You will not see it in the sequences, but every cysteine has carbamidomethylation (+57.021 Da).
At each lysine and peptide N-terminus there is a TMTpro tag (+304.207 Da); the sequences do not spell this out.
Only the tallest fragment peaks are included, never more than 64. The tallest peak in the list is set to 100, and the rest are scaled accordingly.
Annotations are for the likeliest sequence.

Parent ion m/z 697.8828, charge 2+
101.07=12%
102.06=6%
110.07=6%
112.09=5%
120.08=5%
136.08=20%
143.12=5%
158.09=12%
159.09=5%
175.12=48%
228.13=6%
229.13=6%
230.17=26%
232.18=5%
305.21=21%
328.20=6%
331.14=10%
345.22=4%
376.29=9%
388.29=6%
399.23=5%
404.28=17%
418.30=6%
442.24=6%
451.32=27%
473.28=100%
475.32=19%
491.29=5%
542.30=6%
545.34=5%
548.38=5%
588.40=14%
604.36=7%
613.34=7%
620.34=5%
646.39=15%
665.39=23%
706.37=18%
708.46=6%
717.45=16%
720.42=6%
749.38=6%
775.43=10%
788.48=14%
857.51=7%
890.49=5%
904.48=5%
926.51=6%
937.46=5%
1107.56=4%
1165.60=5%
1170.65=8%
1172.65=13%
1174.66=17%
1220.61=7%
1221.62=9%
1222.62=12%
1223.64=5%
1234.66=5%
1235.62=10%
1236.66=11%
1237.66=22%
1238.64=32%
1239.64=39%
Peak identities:
175.12: y1
345.22: y3
545.34: y5
646.39: y6
775.43: y7
904.48: y8
491.29: b1
620.34: b2
749.38: b3
937.46: b5
1107.56: b7
158.09: y1-NH3
328.20: y3-NH3
102.06: immonium E
112.09: immonium R-NH3
159.09: immonium W
305.21: tag ion
What it could be:
  WEETSLGIR: firm
Formula: C56[13C]7H100N14[15N]2O19
Theoretical neutral mass: 1393.7526 Da
Share of listed intensity explained: 21%
Taxon: Arabidopsis thaliana

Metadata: Derived from Arabidopsis thaliana. The study asks how autophagy contributes to acquired thermotolerance in Arabidopsis lacking the HSP70 co-chaperone FES1a. atg7 and atg7 fes1a seedlings were heat-acclimated, exposed to lethal heat stress and allowed to recover for 24 h, with unstressed seedlings as controls, in three biological replicates. Proteomes were compared by TMT quantitative proteomics. Experimental condition: material: seedlings; medium: MS solid medium. The protease here was trypsin. Tandem mass spectra were obtained on Q Exactive HF by means of HCD fragmentation.